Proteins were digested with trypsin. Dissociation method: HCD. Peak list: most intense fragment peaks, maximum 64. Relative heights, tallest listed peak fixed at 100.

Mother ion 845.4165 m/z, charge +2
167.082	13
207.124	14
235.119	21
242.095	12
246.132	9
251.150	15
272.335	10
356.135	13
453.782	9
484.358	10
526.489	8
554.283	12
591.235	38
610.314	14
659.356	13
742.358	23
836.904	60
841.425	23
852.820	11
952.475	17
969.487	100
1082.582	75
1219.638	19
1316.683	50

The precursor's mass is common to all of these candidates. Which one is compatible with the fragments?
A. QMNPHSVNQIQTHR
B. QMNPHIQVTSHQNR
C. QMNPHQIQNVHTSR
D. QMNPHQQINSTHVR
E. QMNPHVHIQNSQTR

B fits best.

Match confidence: near certain
Peak labels: [(969.487, "y8"), (1082.582, "y9"), (836.904, "prec-NH3++"), (1316.683, "y11"), (591.235, "b5-NH3"), (841.425, "y7"), (742.358, "y6"), (235.119, "int PH"), (1219.638, "y10"), (952.475, "y8-NH3"), (251.150, "int HI"), (610.314, "y10++"), (207.124, "int PH-CO"), (356.135, "b3-H2O"), (242.095, "b2-H2O"), (554.283, "y4")]